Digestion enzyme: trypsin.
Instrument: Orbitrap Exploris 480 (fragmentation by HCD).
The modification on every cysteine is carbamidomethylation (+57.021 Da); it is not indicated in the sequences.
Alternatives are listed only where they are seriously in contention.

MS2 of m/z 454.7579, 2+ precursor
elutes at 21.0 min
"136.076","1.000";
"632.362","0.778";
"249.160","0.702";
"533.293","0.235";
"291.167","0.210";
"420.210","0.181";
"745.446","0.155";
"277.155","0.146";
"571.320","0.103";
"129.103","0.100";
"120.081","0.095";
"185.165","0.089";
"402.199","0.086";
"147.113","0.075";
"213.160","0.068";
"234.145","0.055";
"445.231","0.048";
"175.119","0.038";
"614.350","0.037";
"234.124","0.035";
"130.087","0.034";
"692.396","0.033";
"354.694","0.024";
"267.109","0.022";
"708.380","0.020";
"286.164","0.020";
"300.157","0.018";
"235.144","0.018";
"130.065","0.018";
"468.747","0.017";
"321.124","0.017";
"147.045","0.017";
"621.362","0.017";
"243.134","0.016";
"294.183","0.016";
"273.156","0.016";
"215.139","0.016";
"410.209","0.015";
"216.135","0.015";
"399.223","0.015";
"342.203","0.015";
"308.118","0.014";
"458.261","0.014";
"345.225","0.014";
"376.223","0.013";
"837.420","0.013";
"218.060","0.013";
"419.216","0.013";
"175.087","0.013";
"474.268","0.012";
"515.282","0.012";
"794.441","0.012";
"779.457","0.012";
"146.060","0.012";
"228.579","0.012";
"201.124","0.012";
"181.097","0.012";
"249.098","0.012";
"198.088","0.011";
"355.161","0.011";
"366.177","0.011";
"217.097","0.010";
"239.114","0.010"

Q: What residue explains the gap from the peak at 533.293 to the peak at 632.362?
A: Here the gap is 99.069, a match for valine (V) with its residue mass of 99.068.

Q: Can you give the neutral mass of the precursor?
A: 907.501 Da, calculated as (m/z − 1.00728) × 2.

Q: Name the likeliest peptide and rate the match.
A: YIVLEGSK
Confidence in the match: confident

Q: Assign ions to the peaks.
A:
m/z 129.10: y1-H2O
m/z 130.09: y1-NH3
m/z 136.08: imm(Y)
m/z 147.11: y1
m/z 185.17: internal IV-CO
m/z 213.16: internal IV
m/z 215.14: internal LE-CO
m/z 216.14: y2-H2O
m/z 234.15: y2
m/z 243.13: internal LE
m/z 249.16: a2
m/z 273.16: y3-H2O
m/z 277.16: b2
m/z 291.17: y3
m/z 300.16: internal LEG
m/z 342.20: internal VLE
m/z 376.22: b3
m/z 399.22: internal VLEG
m/z 402.20: y4-H2O
m/z 420.21: y4
m/z 515.28: y5-H2O
m/z 533.29: y5
m/z 614.35: y6-H2O
m/z 632.36: y6
m/z 745.45: y7

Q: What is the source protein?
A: Citron Rho-interacting kinase (CIT, O14578), residues 1467 to 1474.

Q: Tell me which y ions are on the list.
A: y1, y2, y3, y4, y5, y6 and y7.

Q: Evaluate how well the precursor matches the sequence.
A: m/z calculated: 454.7580. Resulting error: -0.3 ppm.

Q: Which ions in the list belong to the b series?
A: b2 and b3.